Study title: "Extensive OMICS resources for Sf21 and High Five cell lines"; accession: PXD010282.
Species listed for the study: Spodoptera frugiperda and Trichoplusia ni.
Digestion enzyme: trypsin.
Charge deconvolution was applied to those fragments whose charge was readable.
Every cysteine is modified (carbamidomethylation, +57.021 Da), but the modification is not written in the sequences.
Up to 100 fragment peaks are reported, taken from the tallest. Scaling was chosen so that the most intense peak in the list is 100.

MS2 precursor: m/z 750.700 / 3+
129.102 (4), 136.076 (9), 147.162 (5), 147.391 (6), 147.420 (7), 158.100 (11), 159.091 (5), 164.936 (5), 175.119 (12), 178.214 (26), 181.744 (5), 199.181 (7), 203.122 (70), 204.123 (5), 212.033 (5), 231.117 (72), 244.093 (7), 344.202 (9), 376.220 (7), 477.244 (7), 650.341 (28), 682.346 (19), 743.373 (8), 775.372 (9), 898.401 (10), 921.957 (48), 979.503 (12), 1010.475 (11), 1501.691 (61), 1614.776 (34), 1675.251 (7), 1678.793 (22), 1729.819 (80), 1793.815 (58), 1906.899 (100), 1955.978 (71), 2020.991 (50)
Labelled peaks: 175.12 = y1, 682.35 = y12^2, 775.37 = y14^2, 1678.79 = y15, 1793.82 = y16, 1906.90 = y17, 1010.48 = y18^2, 231.12 = b2, 344.20 = b3, 650.34 = y12-CH4SO^2, 743.37 = y14-CH4SO^2, 1729.82 = y16-CH4SO, 1955.98 = y18-CH4SO, 203.12 = a2, 204.12 = a2 13C
Peptide matches:
* MVILDEADSM[+15.9949]TEGAQQALRR (prob. 0.90)
Modified residues: oxidation on M10 | Molecular formula: C91H156N28O34S2 | Calculated mass: 2249.0780 Da | Matched intensity: 63% | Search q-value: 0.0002 | Protein's organism: Trichoplusia ni | Observed mass: 2249.078 Da